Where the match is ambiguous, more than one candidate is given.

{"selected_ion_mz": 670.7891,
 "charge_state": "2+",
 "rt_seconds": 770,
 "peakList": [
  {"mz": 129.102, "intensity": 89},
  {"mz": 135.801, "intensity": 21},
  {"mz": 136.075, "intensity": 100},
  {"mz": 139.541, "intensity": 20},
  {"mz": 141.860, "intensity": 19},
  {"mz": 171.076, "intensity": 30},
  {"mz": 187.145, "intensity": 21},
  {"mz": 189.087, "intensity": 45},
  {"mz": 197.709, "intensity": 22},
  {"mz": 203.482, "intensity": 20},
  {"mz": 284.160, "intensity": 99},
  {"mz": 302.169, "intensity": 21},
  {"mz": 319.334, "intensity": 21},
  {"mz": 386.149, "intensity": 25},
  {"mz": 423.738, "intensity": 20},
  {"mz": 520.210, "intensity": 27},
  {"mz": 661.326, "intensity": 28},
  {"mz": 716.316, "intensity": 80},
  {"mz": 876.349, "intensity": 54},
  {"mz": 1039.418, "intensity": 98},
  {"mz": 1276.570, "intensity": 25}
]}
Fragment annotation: {"y6": 716.316, "y7": 876.349, "y8": 1039.418, "y8++": 520.210, "b2": 189.087, "b3": 302.169, "y1-H2O": 129.102, "b2-H2O": 171.076, "b3-H2O": 284.160, "immonium Y": 136.075}
Match: STLYC[+57.0215]HNC[+57.0215]GTK
How sure: fairly high, 90%
PTMs: carbamidomethylation on C5 and carbamidomethylation on C8; Molecular formula: C54H85N17O19S2; Backbone bonds with an ion: 4 of 10; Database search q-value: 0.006; Source protein: GATA zinc finger domain-containing protein 7 (gtaG, Q55C49); Species: Dictyostelium discoideum; Measured neutral mass: 1339.564 Da

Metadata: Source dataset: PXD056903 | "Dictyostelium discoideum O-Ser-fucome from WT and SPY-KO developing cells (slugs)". The sample material stems from Dictyostelium discoideum. O-fucosylated proteins of Dictyostelium discoideum slugs were captured by immunoprecipitation with anti-O-Ser-fucose antibodies. Wild-type AX3 was compared with a spy knockout lacking the O-fucosyltransferase, using three biological replicates with three technical replicates each. Experimental condition: strain: AX3; genotype: wild type; treatment: immunoprecipitation with anti-O-Ser-fucose antibody; extract: anti-FOS immunoprecipitate. Proteins were cut into peptides with trypsin. The instrument was Q Exactive Plus, and the fragmentation method was HCD.